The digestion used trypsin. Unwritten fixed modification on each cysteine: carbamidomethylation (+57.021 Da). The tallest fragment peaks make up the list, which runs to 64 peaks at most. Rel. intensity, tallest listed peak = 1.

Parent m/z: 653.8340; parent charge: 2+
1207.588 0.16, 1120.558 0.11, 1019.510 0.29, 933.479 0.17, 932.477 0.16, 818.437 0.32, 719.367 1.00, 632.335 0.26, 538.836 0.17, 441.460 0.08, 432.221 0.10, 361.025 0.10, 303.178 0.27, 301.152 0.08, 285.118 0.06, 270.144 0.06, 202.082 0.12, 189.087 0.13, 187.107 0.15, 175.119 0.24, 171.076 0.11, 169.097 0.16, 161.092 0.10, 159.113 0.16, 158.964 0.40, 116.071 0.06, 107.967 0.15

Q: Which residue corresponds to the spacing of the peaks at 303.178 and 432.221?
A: The peaks are 129.043 apart, matching glutamate (E) with residue mass 129.043.

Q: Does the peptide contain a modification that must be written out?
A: No reportable modification.

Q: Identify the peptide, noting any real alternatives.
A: VSTSNVSSLEGAR (firm, 99%)

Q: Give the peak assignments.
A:
- 159.11: a_2
- 161.09: internal-ST-28
- 169.10: b_2-18
- 171.08: internal-ST-18
- 175.12: y_1
- 187.11: b_2
- 189.09: internal-ST
- 202.08: internal-SN
- 270.14: b_3-18
- 301.15: internal-SNV
- 303.18: y_3
- 432.22: y_4
- 632.34: y_6
- 719.37: y_7
- 818.44: y_8
- 932.48: y_9
- 933.48: y_9 iso1
- 1019.51: y_10
- 1120.56: y_11
- 1207.59: y_12

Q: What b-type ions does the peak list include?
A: b2.